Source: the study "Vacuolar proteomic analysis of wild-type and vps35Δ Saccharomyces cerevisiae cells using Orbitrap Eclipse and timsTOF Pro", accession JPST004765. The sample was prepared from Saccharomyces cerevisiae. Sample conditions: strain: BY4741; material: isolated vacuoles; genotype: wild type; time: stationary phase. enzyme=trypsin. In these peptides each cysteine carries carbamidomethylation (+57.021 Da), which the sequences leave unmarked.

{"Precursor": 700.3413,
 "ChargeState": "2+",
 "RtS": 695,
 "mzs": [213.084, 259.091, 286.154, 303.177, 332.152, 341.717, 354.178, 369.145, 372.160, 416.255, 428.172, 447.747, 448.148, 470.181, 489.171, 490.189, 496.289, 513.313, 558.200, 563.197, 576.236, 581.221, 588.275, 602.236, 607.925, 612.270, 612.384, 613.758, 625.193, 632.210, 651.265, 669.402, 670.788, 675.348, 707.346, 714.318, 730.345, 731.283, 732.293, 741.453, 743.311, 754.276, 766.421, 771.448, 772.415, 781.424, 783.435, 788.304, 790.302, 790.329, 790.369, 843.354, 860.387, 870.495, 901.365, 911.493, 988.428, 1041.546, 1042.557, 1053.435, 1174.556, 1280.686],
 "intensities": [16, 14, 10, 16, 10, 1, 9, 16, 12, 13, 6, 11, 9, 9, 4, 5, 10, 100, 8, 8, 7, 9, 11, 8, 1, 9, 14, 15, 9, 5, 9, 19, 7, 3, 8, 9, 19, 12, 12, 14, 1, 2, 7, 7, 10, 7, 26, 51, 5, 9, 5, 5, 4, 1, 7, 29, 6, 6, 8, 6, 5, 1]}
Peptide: [+42.0106]-STEEQNGVPLQR
Confidence: very strong
Modified residues: acetylation on the N-terminus
Formula: C57H94N18O23
Monoisotopic mass: 1398.6739 Da
Mass error: -4.2 ppm
Explained intensity: 40%
Cleavages seen: 4 of 11
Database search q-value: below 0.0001
Protein: Protein kinase MCK1 (MCK1, P21965)
Location: 2-13
Neutral mass: 1398.668 Da
Peak identities: 303.177 (y2); 513.313 (y4); 612.384 (y5); 669.402 (y6); 731.283 (b6); 788.304 (b7); 286.154 (y2-NH3); 496.289 (y4-NH3); 766.421 (y7-NH3); 447.747 (y8-NH3^2+); 213.084 (b2-H2O); 259.091 (int(EE))